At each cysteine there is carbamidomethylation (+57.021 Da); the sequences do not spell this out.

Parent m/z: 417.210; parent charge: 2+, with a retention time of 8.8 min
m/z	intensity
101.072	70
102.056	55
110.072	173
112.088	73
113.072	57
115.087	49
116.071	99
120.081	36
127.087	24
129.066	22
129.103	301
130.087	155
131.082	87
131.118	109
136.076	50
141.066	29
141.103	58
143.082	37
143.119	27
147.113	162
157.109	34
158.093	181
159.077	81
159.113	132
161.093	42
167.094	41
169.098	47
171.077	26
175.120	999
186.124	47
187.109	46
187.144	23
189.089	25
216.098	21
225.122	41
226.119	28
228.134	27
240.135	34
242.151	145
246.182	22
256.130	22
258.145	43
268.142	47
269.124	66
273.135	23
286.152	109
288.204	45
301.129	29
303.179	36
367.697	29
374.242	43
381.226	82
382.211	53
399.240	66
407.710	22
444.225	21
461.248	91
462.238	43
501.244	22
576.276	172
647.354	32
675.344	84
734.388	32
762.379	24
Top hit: ASVDWQK
Estimated confidence: high
Modifications: none
Chemical formula: C37H56N10O12
Explained intensity: 27%
From protein: Pleckstrin like proteiny domain-containing family H member 1 (PAL_GLEAN10009919, L5KF00)
Organism: Pteropus alecto
Neutral mass: 832.405 Da
What each peak is: 101.072 Q immonium, 129.103 y1-H2O, 130.087 y1-NH3, 131.082 a2, 141.066 b2-H2O, 147.113 y1, 159.077 b2, 240.135 b3-H2O, 258.145 b3, 444.225 y3-NH3, 461.248 y3, 576.276 y4, 675.344 y5, 762.379 y6

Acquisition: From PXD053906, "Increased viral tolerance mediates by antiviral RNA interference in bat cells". Taxon: Pteropus alecto. The sample: strain: PaKi (bat kidney cell line); material: cell lysate immunoprecipitate; treatment: Sindbis virus (SINV-GFP) infection; dose: MOI 0.5; time: 24 h post infection; extract: IgG control pull-down. Protein digestion was performed with trypsin. Run on Q Exactive HF, fragmented with HCD.